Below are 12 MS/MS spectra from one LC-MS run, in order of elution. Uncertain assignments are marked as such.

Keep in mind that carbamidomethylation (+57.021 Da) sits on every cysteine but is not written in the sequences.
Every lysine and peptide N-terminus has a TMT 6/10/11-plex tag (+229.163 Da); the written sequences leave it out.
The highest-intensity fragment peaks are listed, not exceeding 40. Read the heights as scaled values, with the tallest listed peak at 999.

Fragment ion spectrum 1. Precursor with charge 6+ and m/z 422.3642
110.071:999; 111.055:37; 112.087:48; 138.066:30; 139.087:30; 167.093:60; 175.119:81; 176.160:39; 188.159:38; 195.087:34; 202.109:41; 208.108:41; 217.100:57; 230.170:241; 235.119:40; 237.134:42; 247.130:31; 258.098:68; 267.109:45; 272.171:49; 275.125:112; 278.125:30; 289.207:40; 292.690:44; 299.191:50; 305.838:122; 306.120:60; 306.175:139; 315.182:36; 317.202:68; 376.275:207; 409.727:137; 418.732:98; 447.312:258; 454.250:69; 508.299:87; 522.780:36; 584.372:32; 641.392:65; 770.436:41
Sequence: SSS[+79.9663]RPCS[+79.9663]PVHHHEGHAK picked at isotope +1 [45%] / SS[+79.9663]SRPCS[+79.9663]PVHHHEGHAK picked at isotope +1 [35%] / S[+79.9663]SSRPCS[+79.9663]PVHHHEGHAK picked at isotope +1 [15%]
The peaks do not settle the modification site.
Identified fragments under the best match: 376.275 y1 | 447.312 y2 | 584.372 y3 | 292.690 y3^2+ | 641.392 y4 | 770.436 y5 | 454.250 y6^2+ | 522.780 y7^2+ | 317.202 b1 | 315.182 b4-H3PO4^2+ | 289.207 a1 | 167.093 GH-CO internal | 195.087 GH internal | 237.134 VH internal | 247.130 HH-CO internal | 267.109 HE internal | 275.125 HH internal | 110.071 imm. H | 112.087 imm. R-NH3 | 230.170 intact tag

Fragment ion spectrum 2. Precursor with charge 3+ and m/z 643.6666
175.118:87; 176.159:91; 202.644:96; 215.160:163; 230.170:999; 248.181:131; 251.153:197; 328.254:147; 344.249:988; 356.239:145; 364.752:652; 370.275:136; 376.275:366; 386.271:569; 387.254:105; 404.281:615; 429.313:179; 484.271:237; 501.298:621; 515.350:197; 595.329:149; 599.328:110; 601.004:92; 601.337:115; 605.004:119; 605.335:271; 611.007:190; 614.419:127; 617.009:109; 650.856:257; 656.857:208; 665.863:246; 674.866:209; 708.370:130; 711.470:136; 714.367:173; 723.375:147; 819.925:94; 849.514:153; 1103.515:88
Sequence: RN[+0.9840]T[+79.9663]EESSSPVRK [60%]
Identified fragments: 376.275 y1 | 364.752 y4^2+ | 386.271 b1 | 501.298 b2 | 251.153 b2^2+ | 515.350 y2-NH3 | 614.419 y3-NH3 | 711.470 y4-NH3 | 356.239 y4-NH3^2+ | 665.863 y10-H3PO4^2+ | 723.375 y11-H3PO4^2+ | 484.271 b2-NH3 | 1103.515 b8-H3PO4 | 611.007 prec-H3PO4^3+ | 230.170 intact tag

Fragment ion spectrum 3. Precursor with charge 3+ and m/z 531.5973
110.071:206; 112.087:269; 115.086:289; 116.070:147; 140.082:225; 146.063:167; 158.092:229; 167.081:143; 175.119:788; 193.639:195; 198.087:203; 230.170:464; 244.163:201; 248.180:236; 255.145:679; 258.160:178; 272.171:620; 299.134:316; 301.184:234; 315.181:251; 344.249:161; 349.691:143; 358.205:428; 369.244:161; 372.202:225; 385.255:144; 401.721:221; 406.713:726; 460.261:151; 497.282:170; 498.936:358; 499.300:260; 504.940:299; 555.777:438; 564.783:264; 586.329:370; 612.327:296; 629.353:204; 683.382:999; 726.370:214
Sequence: RENNS[+79.9663]PSNLPR [99%]
Identified fragments: 175.119 y1 | 272.171 y2 | 385.255 y3 | 499.300 y4 | 586.329 y5 | 683.382 y6 | 193.639 b1^2+ | 258.160 b2^2+ | 629.353 b3 | 315.181 b3^2+ | 372.202 b4^2+ | 158.092 y1-NH3 | 255.145 y2-NH3 | 612.327 b3-NH3 | 726.370 b4-NH3 | 406.713 b5-H3PO4^2+ | 555.777 b8-H3PO4^2+ | 498.936 prec-H3PO4^3+ | 299.134 PSN internal | 112.087 imm. R-NH3 | 230.170 intact tag

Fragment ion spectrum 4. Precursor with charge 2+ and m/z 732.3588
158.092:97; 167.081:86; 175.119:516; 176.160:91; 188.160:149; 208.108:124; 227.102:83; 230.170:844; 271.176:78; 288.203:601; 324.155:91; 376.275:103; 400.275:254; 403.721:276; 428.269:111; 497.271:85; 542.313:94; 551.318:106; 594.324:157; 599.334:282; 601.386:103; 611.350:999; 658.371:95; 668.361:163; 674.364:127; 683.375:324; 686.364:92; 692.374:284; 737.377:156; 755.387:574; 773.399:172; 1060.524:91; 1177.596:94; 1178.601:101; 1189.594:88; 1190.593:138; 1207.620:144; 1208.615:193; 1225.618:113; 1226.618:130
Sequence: PTGGGSS[+79.9663]PPEIR [98%]
Identified fragments: 175.119 y1 | 288.203 y2 | 611.350 y5 | 428.269 b2 | 542.313 b4 | 599.334 b5 | 686.364 b6 | 158.092 y1-NH3 | 271.176 y2-NH3 | 497.271 y4-NH3 | 594.324 y5-NH3 | 668.361 b6-H2O | 755.387 b7-H3PO4 | 400.275 a2 | 658.371 a6 | 683.375 prec-H3PO4^2+ | 227.102 PE internal | 324.155 PPE internal | 230.170 intact tag

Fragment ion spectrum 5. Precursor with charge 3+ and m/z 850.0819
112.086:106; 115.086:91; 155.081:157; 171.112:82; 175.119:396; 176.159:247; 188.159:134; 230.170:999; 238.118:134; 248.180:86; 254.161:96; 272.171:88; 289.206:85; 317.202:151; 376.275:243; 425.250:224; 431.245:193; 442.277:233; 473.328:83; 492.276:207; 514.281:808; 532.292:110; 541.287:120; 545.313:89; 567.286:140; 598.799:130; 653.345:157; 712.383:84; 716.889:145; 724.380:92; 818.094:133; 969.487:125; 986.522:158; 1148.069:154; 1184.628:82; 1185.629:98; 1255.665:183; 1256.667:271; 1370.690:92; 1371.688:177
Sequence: SNTPT[+79.9663]PRNDAPTPGTSTTPGLR picked at isotope +1 [65%] / SNTPT[+79.9663]PRN[+0.9840]DAPTPGTSTTPGLR [20%] / SNT[+79.9663]PTPRNDAPTPGTSTTPGLR picked at isotope +1 [10%]
Identified fragments under the best match: 175.119 y1 | 442.277 y4 | 986.522 y10 | 1184.628 y12 | 1255.665 y13 | 1370.690 y14 | 317.202 b1 | 431.245 b2 | 532.292 b3 | 425.250 y4-NH3 | 514.281 b3-H2O | 712.383 b5-H3PO4 | 289.206 a1 | 155.081 PG internal | 171.112 GL internal | 254.161 PR internal | 112.086 imm. R-NH3 | 230.170 intact tag | 1185.629 y12 13C | 1256.667 y13 13C | 1371.688 y14 13C

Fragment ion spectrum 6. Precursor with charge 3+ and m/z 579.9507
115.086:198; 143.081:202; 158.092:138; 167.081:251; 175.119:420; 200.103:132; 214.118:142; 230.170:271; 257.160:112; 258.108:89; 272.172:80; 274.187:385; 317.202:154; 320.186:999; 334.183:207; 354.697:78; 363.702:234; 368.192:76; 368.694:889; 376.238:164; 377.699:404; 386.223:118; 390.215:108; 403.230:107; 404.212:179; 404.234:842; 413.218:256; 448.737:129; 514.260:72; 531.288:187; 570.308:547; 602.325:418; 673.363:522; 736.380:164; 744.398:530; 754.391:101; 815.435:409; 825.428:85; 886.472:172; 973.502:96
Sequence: SSPS[+79.9663]PSAAAAAQEVR [98%]
Identified fragments: 175.119 y1 | 274.187 y2 | 403.230 y3 | 531.288 y4 | 602.325 y5 | 673.363 y6 | 744.398 y7 | 815.435 y8 | 886.472 y9 | 973.502 y10 | 317.202 b1 | 404.234 b2 | 158.092 y1-NH3 | 257.160 y2-NH3 | 514.260 y4-NH3 | 386.223 b2-H2O | 570.308 b4-H3PO4 | 754.391 b6-H3PO4 | 825.428 b7-H3PO4 | 376.238 a2 | 115.086 AA-CO internal | 143.081 AA internal | 200.103 AQ internal | 214.118 AAA internal | 258.108 QE internal | 230.170 intact tag

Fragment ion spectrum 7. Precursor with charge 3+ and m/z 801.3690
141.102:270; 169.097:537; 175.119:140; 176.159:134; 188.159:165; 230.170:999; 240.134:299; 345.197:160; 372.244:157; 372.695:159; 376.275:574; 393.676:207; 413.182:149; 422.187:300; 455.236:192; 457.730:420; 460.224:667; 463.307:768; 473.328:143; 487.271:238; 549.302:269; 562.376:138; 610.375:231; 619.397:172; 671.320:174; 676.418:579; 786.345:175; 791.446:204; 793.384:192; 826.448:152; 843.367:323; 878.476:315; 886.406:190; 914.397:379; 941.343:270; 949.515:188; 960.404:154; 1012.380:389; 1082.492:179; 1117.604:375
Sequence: DDQRST[+79.9663]PDSTYSESFK picked at isotope +1 [75%] / DDQRS[+79.9663]TPDSTYSESFK picked at isotope +1 [10%]
The peaks do not settle the modification site.
Identified fragments under the best match: 376.275 y1 | 610.375 y3 | 826.448 y5 | 345.197 b1 | 460.224 b2 | 372.695 b4^2+ | 457.730 b6-H3PO4^2+ | 230.170 intact tag

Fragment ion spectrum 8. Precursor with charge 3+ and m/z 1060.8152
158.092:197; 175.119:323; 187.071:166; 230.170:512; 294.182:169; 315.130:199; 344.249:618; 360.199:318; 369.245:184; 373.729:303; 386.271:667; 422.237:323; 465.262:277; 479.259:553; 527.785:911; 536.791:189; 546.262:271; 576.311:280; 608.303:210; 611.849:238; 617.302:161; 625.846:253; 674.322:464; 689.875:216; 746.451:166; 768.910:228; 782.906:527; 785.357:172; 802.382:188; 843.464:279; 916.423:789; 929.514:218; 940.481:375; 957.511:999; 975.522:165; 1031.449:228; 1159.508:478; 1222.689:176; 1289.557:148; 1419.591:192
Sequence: RPQYS[+79.9663]NPPVQGEVMEGADNQGAGEQGR [99%]
Identified fragments: 175.119 y1 | 360.199 y3 | 546.262 y5 | 617.302 y6 | 674.322 y7 | 802.382 y8 | 916.423 y9 | 1031.449 y10 | 1159.508 y12 | 1419.591 y14 | 386.271 b1 | 158.092 y1-NH3 | 785.357 y8-NH3 | 843.464 b5-H3PO4 | 422.237 b5-H3PO4^2+ | 957.511 b6-H3PO4 | 479.259 b6-H3PO4^2+ | 527.785 b7-H3PO4^2+ | 576.311 b8-H3PO4^2+ | 625.846 b9-H3PO4^2+ | 689.875 b10-H3PO4^2+ | 782.906 b12-H3PO4^2+ | 187.071 GE internal | 294.182 PPV internal | 315.130 QGE internal | 608.303 PPVQGE internal | 230.170 intact tag

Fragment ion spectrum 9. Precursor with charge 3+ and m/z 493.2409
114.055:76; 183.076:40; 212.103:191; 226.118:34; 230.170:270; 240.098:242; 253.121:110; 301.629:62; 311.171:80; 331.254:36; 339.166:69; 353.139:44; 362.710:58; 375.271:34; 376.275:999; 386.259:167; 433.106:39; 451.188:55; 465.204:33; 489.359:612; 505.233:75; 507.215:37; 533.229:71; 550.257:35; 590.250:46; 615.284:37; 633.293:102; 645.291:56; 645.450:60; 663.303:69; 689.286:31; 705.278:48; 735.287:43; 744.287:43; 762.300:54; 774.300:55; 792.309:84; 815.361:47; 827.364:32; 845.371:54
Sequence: not identified

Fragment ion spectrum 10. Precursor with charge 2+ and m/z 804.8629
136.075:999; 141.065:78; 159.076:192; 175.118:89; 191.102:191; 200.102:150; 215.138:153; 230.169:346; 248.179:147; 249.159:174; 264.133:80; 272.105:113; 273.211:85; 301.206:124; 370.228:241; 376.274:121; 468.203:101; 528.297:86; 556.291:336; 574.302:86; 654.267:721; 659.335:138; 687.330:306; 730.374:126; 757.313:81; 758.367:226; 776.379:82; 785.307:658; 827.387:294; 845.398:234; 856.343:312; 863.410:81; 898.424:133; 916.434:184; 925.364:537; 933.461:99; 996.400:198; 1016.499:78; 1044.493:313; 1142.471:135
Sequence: AS[+79.9663]GEMASAQYITA [99%]
Identified fragments: 191.102 y2 | 301.206 b1 | 468.203 b2 | 654.267 b4 | 785.307 b5 | 856.343 b6 | 1142.471 b9 | 370.228 b2-H3PO4 | 556.291 b4-H3PO4 | 687.330 b5-H3PO4 | 758.367 b6-H3PO4 | 845.398 b7-H3PO4 | 925.364 b7-H2O | 916.434 b8-H3PO4 | 996.400 b8-H2O | 1044.493 b9-H3PO4 | 273.211 a1 | 757.313 a5 | 141.065 AS-H2O internal | 159.076 AS internal | 200.102 AQ internal | 215.138 IT internal | 136.075 imm. Y | 230.169 intact tag

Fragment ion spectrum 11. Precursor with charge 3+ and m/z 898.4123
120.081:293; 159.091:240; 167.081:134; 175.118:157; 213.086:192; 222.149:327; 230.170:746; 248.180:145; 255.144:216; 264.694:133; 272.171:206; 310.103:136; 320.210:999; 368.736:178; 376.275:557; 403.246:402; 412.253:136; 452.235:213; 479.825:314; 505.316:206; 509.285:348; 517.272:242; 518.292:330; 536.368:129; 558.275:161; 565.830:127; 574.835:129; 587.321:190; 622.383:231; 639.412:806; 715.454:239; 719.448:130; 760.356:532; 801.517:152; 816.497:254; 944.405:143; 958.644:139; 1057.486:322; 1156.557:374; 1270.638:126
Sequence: GRLT[+79.9663]PS[+79.9663]PDIIVLS[+79.9663]DNEASSPR [98%]
Identified fragments: 175.118 y1 | 272.171 y2 | 517.272 y5 | 760.356 y7 | 222.149 b2^2+ | 255.144 y2-NH3 | 944.405 y9-H3PO4 | 1057.486 y10-H3PO4 | 1156.557 y11-H3PO4 | 639.412 b4-H3PO4 | 320.210 b4-H3PO4^2+ | 368.736 b5-H3PO4^2+ | 452.235 b6-H3PO4^2+ | 558.275 b8-H3PO4^2+ | 213.086 PD internal | 230.170 intact tag

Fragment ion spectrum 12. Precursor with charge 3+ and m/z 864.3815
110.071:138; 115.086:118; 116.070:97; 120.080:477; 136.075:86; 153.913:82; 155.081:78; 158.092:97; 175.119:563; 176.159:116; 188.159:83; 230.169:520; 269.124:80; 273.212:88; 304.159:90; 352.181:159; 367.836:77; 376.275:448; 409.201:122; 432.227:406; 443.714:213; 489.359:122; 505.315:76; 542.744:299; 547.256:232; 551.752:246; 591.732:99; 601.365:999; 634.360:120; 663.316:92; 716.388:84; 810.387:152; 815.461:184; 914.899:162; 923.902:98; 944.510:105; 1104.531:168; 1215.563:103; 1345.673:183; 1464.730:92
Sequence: S[+79.9663]N[+0.9840]DRNSM[+15.9949]DIQCEVDALLER [40%] / S[+79.9663]NDRN[+0.9840]SM[+15.9949]DIQCEVDALLER [40%] / S[+79.9663]NDRNSM[+15.9949]DIQCEVDALLER picked at isotope +1 [5%]
The extra dalton could be deamidation or an isotope peak.
Identified fragments under the best match: 175.119 y1 | 304.159 y2 | 601.365 y5 | 716.388 y6 | 815.461 y7 | 944.510 y8 | 1104.531 y9 | 1345.673 y11 | 158.092 y1-NH3 | 1215.563 y10-NH3 | 443.714 b6-H3PO4^2+ | 230.169 intact tag

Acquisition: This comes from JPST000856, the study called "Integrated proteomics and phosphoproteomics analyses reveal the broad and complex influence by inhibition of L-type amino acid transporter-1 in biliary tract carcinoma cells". The sample was sourced from Homo sapiens. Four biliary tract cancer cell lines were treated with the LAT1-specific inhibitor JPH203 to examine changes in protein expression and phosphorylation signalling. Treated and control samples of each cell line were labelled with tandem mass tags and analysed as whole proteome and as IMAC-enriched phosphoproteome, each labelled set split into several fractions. The sample: strain: KKU-213; material: biliary tract cancer cells; extract: IMAC phosphopeptide enrichment. Proteolysis was carried out with trypsin. The instrument used was Q Exactive.